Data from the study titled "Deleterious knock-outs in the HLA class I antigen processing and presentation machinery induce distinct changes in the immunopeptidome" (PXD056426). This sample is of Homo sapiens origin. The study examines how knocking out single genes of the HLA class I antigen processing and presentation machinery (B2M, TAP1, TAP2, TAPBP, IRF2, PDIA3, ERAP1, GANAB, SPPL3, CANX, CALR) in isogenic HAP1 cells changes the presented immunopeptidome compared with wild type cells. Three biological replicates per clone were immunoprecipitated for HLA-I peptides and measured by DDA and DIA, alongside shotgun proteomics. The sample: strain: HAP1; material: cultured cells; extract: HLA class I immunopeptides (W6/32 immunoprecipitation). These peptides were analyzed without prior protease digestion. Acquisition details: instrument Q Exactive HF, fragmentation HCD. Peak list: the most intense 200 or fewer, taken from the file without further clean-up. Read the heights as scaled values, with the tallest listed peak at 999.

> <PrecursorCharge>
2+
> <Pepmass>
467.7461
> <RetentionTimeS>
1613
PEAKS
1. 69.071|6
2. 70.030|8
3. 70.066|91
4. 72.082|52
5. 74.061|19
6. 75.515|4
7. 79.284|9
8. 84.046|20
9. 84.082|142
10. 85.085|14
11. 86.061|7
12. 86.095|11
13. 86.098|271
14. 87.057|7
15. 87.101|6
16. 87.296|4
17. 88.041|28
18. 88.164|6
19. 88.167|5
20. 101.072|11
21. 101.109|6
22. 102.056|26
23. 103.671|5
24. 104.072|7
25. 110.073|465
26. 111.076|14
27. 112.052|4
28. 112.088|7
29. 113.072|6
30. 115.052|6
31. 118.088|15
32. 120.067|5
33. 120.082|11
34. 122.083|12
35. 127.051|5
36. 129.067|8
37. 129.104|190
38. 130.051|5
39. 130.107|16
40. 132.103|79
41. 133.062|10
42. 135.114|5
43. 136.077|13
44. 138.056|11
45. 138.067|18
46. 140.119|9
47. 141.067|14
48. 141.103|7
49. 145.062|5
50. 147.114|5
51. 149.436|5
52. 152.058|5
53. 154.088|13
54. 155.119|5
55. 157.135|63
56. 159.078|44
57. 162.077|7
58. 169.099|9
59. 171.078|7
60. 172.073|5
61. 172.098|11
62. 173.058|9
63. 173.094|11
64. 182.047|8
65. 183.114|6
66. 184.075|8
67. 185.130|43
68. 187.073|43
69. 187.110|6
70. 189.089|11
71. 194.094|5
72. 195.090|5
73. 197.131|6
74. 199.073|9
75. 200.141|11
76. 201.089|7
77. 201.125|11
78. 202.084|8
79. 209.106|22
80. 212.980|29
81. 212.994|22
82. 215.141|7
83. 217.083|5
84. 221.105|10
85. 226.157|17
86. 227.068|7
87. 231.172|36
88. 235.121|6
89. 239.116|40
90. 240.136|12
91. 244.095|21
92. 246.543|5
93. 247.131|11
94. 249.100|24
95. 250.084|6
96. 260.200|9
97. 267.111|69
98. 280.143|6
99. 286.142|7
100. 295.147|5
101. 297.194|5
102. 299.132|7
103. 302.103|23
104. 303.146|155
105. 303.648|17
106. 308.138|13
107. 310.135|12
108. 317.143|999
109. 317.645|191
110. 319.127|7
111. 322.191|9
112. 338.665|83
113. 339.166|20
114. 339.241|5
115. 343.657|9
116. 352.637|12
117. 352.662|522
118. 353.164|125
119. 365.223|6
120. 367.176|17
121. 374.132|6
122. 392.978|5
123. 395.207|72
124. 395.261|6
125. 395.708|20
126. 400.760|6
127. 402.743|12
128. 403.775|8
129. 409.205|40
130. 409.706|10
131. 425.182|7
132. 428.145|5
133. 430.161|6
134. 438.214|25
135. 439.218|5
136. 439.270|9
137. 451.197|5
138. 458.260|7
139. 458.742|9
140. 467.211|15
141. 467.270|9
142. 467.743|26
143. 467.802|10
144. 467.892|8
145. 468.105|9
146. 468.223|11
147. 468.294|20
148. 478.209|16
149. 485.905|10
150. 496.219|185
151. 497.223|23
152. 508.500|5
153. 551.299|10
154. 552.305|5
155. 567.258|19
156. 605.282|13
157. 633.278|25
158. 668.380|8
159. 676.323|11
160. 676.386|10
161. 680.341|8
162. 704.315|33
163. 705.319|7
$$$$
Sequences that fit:
1. HESAAHAIV (prob. 0.98)
Formula: C40H63N13O13 | Calculated monoisotopic mass: 933.4668 Da | Precursor mass error: +11.6 ppm | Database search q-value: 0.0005 | Neutral mass: 933.478 Da
Matched peaks:
317.143,b6++
352.662,b7++
110.073,immonium H
86.098,immonium L/I
317.645,b6++ 13C
496.219,b5+
353.164,b7++ 13C
267.111,b2+
157.135,int. AI-CO
72.082,immonium V
159.078,int. SA
185.130,int. AI
239.116,a2+
409.205,b8++
231.172,y2+
704.315,b7+
102.056,immonium E
467.743,p++
633.278,b6+
249.100,b2-H2O+
497.223,b5+ 13C
209.106,int. AH
84.046,immonium E-H2O
367.176,int. SAAH
478.209,b5-H2O+
118.088,y1+
111.076,immonium H 13C
141.067,int. SA-H2O
605.282,a6+
308.138,b6-H2O++
676.323,a7+
468.223,a5+
189.089,int. ES-CO
409.706,b8++ 13C
458.742,p-H2O++
343.657,b7-H2O++
199.073,int. ES-H2O
322.191,int. HAI
439.270,y4+
668.380,y7+
705.319,b7+ 13C
425.182,b4+
280.143,int. AAH
87.101,immonium L/I 13C
217.083,int. ES